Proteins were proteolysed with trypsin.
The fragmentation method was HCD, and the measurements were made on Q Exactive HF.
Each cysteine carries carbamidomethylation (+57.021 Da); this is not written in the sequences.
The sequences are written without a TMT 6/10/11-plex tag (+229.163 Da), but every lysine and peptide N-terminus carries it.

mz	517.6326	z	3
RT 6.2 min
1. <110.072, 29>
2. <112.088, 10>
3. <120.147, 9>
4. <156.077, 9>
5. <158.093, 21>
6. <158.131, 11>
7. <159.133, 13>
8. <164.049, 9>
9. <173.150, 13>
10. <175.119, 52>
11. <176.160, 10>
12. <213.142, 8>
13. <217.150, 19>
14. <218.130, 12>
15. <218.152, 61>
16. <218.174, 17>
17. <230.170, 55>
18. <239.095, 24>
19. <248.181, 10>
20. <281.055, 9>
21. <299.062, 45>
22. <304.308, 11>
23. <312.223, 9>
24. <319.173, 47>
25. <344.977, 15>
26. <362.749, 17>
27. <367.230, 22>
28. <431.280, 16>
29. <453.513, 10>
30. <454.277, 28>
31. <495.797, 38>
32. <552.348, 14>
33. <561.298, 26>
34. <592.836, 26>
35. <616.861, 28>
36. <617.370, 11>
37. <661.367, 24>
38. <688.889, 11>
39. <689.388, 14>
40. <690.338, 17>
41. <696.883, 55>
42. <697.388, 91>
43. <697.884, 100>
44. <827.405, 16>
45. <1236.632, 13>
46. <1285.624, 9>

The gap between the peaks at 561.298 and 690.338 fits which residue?
The observed gap, 129.040, agrees with the residue mass of glutamate (E), 129.043.

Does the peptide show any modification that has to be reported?
No, there is none to report.

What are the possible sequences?
HKHEIESGR (almost certain)

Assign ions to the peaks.
230.170: whole tag
175.119: y1
319.173: y3
495.797: b4^2+
110.072: imm. H
616.861: b6^2+
592.836: y8^2+
561.298: y5
367.230: b1
158.093: y1-NH3
690.338: y6
362.749: b2^2+
431.280: b3^2+
827.405: y7
552.348: b5^2+
689.388: b8^2+ M+1
688.889: b8^2+
112.088: imm. R-NH3